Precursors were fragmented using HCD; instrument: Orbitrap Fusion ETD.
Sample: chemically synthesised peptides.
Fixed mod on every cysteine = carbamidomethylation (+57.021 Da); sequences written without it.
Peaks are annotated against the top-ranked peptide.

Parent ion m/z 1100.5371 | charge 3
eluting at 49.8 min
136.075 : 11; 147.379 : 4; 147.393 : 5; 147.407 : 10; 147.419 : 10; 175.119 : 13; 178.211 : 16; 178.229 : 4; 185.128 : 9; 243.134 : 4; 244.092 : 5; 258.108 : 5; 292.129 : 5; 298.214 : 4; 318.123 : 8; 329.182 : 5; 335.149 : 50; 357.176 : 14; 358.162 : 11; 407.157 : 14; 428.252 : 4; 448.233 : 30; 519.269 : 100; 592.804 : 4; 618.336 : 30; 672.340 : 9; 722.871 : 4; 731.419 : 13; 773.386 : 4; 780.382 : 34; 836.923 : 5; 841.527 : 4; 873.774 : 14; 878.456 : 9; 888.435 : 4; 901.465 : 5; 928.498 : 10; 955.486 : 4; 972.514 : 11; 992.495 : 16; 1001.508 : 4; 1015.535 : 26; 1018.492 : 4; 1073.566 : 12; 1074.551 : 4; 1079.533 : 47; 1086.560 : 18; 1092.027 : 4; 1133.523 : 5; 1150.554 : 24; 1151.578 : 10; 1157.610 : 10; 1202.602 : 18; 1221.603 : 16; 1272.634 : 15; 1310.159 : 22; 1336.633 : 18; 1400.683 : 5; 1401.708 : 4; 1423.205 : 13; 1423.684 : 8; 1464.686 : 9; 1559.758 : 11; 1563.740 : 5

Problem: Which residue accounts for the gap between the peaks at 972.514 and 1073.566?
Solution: The spacing of 101.052 matches threonine (T), whose residue mass is 101.048.

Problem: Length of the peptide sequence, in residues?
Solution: It contains 29 residues.

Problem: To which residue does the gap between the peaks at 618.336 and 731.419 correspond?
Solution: The gap amounts to 113.083; the matching residue is leucine or isoleucine (L/I) at residue mass 113.084.

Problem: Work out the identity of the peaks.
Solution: y1 +R = 175.119; y2 +C = 335.149; y3 +I = 448.233; y4 +A = 519.269; y5 +V = 618.336; y6 +L = 731.419; y7 +M(+15.99) = 878.456; y8 +N = 992.495; y9 +S = 1079.533; y10 +A = 1150.554; y11 +A = 1221.603; y12 +D = 1336.633; y13 +Q = 1464.686; b2 +LA = 185.128; b3 +L = 298.214; b6 +ENM = 672.340; b7 +T = 773.386; b9 +KA = 972.514; b10 +T = 1073.566; b11 +E = 1202.602; b13²⁺ +LE = 722.871; b14 +D = 1559.758; b14²⁺ = 780.382; b15²⁺ +I = 836.923; y2-NH3 = 318.123; y8-CH4SO = 928.498; y9-CH4SO = 1015.535; y10-CH4SO = 1086.560; y11-CH4SO = 1157.610; y12-CH4SO = 1272.634; y13-CH4SO = 1400.683; y14-CH4SO = 1563.740; b9-NH3 = 955.486; b11-H2O²⁺ = 592.804; int(LE) = 243.134; int(EN) = 244.092; int(DAA) = 258.108; int(YQ) = 292.129; int(LEN) = 357.176; int(LED) = 358.162; int(YQD) = 407.157; immonium Y = 136.075; y13-CH4SO+i = 1401.708

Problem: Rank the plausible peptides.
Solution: LALENMTKATELEDIYQDAASNM(+15.99)LVAICR, probability 99%

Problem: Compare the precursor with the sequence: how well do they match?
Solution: The calculated m/z comes out at 1100.5367, for an error of +0.3 ppm.

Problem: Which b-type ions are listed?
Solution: b2, b3, b6, b7, b9, b10, b11, b13, b14 and b15.

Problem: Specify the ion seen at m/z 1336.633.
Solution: It is y12 at m/z 1336.633: the last 12 residues (DAASNMLVAICR), charge 1+.

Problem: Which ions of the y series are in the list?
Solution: y1, y2, y3, y4, y5, y6, y7, y8, y9, y10, y11, y12 and y13.